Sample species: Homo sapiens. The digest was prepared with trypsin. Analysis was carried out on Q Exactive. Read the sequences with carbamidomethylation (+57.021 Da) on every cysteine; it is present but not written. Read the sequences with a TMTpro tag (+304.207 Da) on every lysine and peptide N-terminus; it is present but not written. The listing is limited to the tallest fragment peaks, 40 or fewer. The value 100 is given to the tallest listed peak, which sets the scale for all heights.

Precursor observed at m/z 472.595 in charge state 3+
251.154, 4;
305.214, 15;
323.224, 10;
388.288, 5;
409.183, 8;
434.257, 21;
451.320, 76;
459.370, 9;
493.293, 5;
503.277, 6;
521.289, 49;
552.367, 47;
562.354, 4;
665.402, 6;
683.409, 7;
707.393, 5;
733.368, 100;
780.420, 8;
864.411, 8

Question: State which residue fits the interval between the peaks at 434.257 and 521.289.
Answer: Here the gap is 87.032, a match for serine (S) with its residue mass of 87.032.

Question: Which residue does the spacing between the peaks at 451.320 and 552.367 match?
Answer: Here the gap is 101.047, a match for threonine (T) with its residue mass of 101.048.

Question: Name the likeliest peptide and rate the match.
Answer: ESPDMTK 0.99

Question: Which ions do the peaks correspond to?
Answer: y1+ (451.320) | y2+ (552.367) | y3+ (683.409) | b1+ (434.257) | b2+ (521.289) | b4+ (733.368) | b5+ (864.411) | y3-H2O+ (665.402) | y4-H2O+ (780.420) | b2-H2O+ (503.277) | a2+ (493.293) | cleaved tag (305.214)

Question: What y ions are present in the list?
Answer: y1, y2 and y3.